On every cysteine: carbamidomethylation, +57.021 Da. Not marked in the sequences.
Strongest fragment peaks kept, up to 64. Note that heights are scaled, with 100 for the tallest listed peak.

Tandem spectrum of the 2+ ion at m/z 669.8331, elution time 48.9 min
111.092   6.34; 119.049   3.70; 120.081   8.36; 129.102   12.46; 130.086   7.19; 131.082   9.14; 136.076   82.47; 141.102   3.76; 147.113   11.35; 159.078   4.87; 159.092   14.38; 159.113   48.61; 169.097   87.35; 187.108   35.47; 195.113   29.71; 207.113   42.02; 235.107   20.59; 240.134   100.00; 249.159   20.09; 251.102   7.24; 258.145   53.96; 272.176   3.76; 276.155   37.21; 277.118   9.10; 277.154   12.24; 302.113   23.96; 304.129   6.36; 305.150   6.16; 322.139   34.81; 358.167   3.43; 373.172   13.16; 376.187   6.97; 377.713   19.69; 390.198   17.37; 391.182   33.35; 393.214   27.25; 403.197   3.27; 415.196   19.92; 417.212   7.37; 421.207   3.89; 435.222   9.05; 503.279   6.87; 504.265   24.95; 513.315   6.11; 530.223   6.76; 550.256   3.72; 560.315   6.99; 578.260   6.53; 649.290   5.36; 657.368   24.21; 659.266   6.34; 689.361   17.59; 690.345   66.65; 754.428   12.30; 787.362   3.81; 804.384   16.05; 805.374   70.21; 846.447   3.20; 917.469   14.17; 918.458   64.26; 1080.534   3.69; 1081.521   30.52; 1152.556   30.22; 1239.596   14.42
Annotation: 147.113 is y1 +K, 276.155 is y2 +E, 391.182 is y3 +N(+0.98), 504.265 is y4 +I, 690.345 is y5 +W, 805.374 is y6 +D, 918.458 is y7 +I, 1081.521 is y8 +Y, 1152.556 is y9 +A, 1239.596 is y10 +S, 187.108 is b2 +VS, 258.145 is b3 +A, 421.207 is b4 +Y, 129.102 is y1-H2O, 130.086 is y1-NH3, 373.172 is y3-H2O, 787.362 is y6-H2O, 169.097 is b2-H2O, 240.134 is b3-H2O, 159.113 is a2, 393.214 is a4, 131.082 is internal-SA-CO, 159.078 is internal-SA, 207.113 is internal-AY-CO, 235.107 is internal-AY, 249.159 is internal-YI-CO, 277.154 is internal-YI, 302.113 is internal-DW, 304.129 is internal-SAY-H2O, 322.139 is internal-SAY, 415.196 is internal-IDW, 435.222 is internal-SAYI, 530.223 is internal-DWIN(+0.98), 578.260 is internal-YIDW, 136.076 is immonium Y, 159.092 is immonium W
Leading candidate: VSAYIDWIN(+0.98)EK
Match confidence: 99%
PTMs: deamidation on N9
Elemental formula: C62H91N13O20
Calculated mass: 1337.6503 Da
Protein match: Chymotrypsin-C (CTRC, Q99895)
Protein positions: 255-265
Species: Homo sapiens
Measured neutral mass: 1337.652 Da
Order taken from the database: none

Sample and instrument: Sample: Homo sapiens. The peptides result from digestion with trypsin. How were the ions fragmented? By HCD.